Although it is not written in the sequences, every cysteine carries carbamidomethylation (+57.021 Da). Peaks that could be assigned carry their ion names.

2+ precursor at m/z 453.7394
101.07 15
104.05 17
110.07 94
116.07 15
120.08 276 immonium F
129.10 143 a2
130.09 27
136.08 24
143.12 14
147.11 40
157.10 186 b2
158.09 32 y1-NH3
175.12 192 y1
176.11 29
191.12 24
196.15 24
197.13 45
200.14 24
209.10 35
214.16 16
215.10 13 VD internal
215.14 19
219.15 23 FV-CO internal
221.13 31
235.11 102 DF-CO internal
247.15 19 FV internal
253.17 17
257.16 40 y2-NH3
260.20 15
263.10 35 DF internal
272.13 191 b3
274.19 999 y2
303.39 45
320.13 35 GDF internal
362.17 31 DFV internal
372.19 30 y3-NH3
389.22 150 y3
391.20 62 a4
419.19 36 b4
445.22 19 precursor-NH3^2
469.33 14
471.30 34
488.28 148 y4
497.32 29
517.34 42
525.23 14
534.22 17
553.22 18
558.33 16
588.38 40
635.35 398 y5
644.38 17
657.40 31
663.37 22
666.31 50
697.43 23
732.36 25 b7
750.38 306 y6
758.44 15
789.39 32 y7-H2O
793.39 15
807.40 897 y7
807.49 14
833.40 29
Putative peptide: VGDFVDVR (prob. 99%)
PTMs: none; Mass error: +3.9 ppm; Taxon: Drosophila melanogaster; Measured neutral mass: 905.464 Da; Order not fixed by the main ion series: none

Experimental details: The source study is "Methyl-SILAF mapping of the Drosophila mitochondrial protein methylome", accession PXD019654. Source species: Drosophila melanogaster. The protein sample was treated with trypsin for digestion. The method of fragmentation was HCD.